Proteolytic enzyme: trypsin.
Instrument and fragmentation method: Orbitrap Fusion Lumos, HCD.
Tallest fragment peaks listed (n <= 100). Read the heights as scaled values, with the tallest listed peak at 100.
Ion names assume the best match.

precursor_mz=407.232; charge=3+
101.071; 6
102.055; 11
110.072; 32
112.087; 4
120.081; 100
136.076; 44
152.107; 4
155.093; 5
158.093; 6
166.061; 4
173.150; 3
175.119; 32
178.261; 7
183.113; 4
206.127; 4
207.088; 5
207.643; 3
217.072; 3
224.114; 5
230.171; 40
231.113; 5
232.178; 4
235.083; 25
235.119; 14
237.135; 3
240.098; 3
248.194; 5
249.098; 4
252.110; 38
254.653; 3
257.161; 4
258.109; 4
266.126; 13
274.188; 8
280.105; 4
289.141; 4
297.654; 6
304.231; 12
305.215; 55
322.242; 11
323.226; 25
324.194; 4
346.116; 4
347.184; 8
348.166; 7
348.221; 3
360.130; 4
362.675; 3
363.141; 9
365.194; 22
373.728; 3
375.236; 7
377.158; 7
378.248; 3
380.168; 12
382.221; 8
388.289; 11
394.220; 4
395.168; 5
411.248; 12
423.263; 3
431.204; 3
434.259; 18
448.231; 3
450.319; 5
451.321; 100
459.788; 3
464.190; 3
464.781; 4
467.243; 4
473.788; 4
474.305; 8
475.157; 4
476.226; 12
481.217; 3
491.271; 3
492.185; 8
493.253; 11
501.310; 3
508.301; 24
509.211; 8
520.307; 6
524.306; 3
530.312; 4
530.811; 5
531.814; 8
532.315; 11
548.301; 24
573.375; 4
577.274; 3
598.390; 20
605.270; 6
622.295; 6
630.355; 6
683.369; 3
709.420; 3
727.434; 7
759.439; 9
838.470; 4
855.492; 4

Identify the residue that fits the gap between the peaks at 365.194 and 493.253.
A residue mass of 128.059, that of glutamine (Q), matches the observed gap of 128.059.

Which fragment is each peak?
y1	451.321
y2	598.390
y3	727.434
y4	855.492
b3	365.194
b4	493.253
b5	622.295
y3-H2O	709.420
y4-NH3	838.470
b3-H2O	347.184
b3-NH3	348.166
b4-NH3	476.226
b5-NH3	605.270
internal HQE-H2O	377.158
internal NHQ	380.168
internal HQE	395.168
internal NHQE	509.211
imm(Q)	101.071
imm(E)	102.055
imm(H)	110.072
imm(F)	120.081
cleaved tag	305.215

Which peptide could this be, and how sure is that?
- LNHQEFK[+304.2071]	high

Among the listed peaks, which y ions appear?
y1, y2, y3 and y4.

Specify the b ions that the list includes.
b3, b4 and b5.

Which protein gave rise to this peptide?
Spectrin alpha chain, non-erythrocytic 1 (Sptan1, P16546), residues 2343 to 2349.